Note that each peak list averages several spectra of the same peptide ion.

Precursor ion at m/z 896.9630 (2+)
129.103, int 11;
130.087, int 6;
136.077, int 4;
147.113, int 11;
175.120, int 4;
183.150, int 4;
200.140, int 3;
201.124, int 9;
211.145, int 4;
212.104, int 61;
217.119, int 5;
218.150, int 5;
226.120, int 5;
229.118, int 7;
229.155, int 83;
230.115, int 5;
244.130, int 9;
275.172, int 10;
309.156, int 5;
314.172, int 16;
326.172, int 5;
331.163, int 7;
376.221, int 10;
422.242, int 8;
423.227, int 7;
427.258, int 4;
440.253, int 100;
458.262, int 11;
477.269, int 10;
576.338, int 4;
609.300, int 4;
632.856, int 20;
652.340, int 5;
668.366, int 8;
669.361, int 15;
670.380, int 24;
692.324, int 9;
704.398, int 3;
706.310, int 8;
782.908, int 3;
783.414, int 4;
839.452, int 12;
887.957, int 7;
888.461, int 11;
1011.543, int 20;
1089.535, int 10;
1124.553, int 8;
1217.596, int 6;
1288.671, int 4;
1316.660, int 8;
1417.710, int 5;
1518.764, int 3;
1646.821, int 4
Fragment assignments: 147.113 is y1, 218.150 is y2, 275.172 is y3, 376.221 is y4, 477.269 is y5, 576.338 is y6, 704.398 is y7, 632.856 is y12++, 782.908 is y15++, 839.452 is y16++, 229.118 is b2, 1089.535 is b10, 1217.596 is b11, 609.300 is b11++, 1316.660 is b12, 1417.710 is b13, 1518.764 is b14, 1646.821 is b16, 129.103 is y1-H2O, 130.087 is y1-NH3, 200.140 is y2-H2O, 201.124 is a2, 1288.671 is a12, 887.957 is parent-H2O++, 212.104 is internal TGA-H2O, 230.115 is internal TGA, 331.163 is internal TTGA, 136.077 is immonium Y, 783.414 is y15++ isotope, 888.461 is parent-H2O++ isotope
Putative IDs:
1. DLANDGYRAIQVTTGAK (99%)
Modifications: none
Molecular formula: C76H125N23O27
Calculated mass: 1791.9115 Da
Bonds covered: 10 of 16
Residues the ladder does not order: A3-D5, G6-I10

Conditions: Taxonomy: Escherichia coli. Fragmented by HCD.